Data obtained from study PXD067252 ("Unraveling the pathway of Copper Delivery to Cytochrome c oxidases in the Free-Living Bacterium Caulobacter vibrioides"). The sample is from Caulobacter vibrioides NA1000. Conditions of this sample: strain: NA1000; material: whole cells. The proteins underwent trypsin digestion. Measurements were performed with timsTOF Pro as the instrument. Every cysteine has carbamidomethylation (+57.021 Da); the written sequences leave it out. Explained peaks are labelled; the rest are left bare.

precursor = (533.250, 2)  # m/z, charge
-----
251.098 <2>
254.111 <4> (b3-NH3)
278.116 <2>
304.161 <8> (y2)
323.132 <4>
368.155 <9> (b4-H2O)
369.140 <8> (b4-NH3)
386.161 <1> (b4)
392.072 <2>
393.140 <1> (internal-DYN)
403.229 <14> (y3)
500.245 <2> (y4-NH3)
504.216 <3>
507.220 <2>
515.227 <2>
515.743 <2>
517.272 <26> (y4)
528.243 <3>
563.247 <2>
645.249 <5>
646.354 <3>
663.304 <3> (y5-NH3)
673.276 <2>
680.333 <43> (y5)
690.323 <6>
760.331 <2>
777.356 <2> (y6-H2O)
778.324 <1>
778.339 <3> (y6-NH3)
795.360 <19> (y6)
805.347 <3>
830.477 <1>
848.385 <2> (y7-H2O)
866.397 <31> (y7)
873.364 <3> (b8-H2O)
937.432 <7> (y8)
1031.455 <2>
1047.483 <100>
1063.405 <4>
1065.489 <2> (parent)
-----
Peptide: QAADYNVER
Assignment confidence: high
PTMs: none
Backbone bonds with an ion: 7 of 8
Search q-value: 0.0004
Observed mass: 1064.485 Da
Termini: one end was not made by the enzyme